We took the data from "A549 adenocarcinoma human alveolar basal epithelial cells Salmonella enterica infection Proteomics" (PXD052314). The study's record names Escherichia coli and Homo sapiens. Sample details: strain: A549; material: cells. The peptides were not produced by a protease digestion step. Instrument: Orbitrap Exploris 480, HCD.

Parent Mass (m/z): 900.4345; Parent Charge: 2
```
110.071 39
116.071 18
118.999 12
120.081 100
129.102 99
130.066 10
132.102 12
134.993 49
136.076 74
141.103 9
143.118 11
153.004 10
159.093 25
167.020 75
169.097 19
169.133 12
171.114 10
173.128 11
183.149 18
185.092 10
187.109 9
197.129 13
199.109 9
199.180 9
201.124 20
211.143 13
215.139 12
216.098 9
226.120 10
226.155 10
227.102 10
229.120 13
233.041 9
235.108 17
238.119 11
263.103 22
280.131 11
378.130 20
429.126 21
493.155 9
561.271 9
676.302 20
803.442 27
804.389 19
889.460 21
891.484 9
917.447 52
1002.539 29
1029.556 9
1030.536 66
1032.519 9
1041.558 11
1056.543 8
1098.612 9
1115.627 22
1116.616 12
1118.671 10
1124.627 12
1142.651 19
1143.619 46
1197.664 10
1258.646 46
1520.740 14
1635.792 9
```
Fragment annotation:
- 280.131: y2
- 561.271: b5
- 676.302: b6
- 917.447: b8
- 1030.536: b9
- 1143.619: b10
- 1258.646: b11
- 1520.740: b13
- 263.103: y2-NH3
- 378.130: y3-NH3
- 889.460: a8
- 1002.539: a9
- 1115.627: a10
- 120.081: immonium F
Assignment: ARFADDQLIIDFDNF
Estimated probability: 0.99
Formula: C82H118N20O26 | Monoisotopic mass: 1798.8526 Da | Error: +1.0 ppm | Share of listed intensity explained: 35% | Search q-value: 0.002 | Protein: Calpain-2 catalytic subunit (CAPN2, P17655) | Measured neutral mass: 1798.854 Da